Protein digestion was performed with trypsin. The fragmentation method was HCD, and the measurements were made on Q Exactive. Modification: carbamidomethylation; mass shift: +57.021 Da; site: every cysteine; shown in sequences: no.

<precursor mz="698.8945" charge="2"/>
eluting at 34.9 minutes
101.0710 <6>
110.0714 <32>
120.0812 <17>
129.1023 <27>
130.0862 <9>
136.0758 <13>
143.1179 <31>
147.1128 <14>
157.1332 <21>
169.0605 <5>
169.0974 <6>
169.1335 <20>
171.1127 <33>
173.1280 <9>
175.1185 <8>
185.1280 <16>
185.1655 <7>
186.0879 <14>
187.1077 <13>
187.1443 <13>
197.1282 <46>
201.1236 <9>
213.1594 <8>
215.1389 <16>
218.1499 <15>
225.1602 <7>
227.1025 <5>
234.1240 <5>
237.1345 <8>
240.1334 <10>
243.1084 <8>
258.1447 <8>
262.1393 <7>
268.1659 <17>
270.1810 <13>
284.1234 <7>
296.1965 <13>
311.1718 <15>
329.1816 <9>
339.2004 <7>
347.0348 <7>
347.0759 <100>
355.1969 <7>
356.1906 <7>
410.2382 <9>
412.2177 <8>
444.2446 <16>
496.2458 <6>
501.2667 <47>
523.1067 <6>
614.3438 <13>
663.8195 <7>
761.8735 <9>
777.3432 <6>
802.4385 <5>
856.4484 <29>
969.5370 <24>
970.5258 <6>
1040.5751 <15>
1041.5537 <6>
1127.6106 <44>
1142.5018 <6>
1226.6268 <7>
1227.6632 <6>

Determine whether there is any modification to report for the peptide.
The answer is no.

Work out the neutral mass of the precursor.
By the relation M = (m/z − 1.00728) × 2, M is 1395.774 Da.

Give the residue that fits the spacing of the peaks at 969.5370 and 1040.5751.
Difference 71.0381, in line with alanine (A) (residue mass 71.0371).

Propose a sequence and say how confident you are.
GLVSAINQIGPEKA
Estimated confidence: 0.99

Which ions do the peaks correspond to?
- 101.0710: imm Q
- 143.1179: a2
- 171.1127: b2
- 201.1236: y2-NH3
- 218.1499: y2
- 240.1334: int VSA-H2O
- 258.1447: int VSA
- 268.1659: int IGP
- 270.1810: b3
- 284.1234: int GPE
- 329.1816: y3-H2O
- 339.2004: b4-H2O
- 355.1969: int PEK
- 356.1906: int INQ
- 410.2382: b5-H2O
- 412.2177: int GPEK
- 444.2446: y4
- 501.2667: y5
- 856.4484: y8
- 969.5370: y9
- 1040.5751: y10
- 1127.6106: y11

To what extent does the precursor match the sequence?
From the calculated m/z, 698.8934, an error of +1.6 ppm follows.

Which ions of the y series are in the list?
y2, y4, y5, y8, y9, y10 and y11.